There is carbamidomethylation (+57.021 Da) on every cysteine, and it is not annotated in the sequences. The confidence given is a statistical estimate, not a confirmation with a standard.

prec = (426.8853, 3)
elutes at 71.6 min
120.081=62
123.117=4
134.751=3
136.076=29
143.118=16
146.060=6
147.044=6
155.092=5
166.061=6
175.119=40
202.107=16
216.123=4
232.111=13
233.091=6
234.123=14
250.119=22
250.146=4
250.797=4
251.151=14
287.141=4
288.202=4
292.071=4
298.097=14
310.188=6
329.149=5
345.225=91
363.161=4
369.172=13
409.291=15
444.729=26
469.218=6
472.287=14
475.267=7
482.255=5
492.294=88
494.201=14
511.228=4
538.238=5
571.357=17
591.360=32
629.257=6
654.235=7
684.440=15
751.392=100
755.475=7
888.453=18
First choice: NYIHCVFGIR
Chance of being right: 99%
Other candidates: none
Calculated monoisotopic mass: 1277.6339 Da
Precursor error: +0.1 ppm
Explained intensity: 68%
Backbone bonds with an ion: 7 of 9
Species: Homo sapiens
Specificity: one end was not made by the enzyme
What each peak is:
120.081=62 <imm. F>
123.117=4 <?>
134.751=3 <?>
136.076=29 <imm. Y>
143.118=16 <?>
146.060=6 <?>
147.044=6 <?>
155.092=5 <?>
166.061=6 <?>
175.119=40 <y1>
202.107=16 <?>
216.123=4 <?>
232.111=13 <?>
233.091=6 <?>
234.123=14 <?>
250.119=22 <a2>
250.146=4 <?>
250.797=4 <?>
251.151=14 <internal IH>
287.141=4 <?>
288.202=4 <y2>
292.071=4 <?>
298.097=14 <internal HC>
310.188=6 <?>
329.149=5 <?>
345.225=91 <y3>
363.161=4 <?>
369.172=13 <?>
409.291=15 <?>
444.729=26 <y7^2>
469.218=6 <?>
472.287=14 <?>
475.267=7 <y4-NH3>
482.255=5 <?>
492.294=88 <y4>
494.201=14 <?>
511.228=4 <b4-NH3>
538.238=5 <?>
571.357=17 <?>
591.360=32 <y5>
629.257=6 <?>
654.235=7 <?>
684.440=15 <?>
751.392=100 <y6>
755.475=7 <?>
888.453=18 <y7>

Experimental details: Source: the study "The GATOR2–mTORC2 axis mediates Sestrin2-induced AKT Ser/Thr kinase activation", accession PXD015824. The sample was taken from Homo sapiens. Sample details: strain: HepG2; material: cell lysate; extract: anti-Flag pull-down; time: 24 h after adenovirus. The sample was digested using trypsin. Fragmentation was carried out by HCD, with Orbitrap Fusion as the instrument.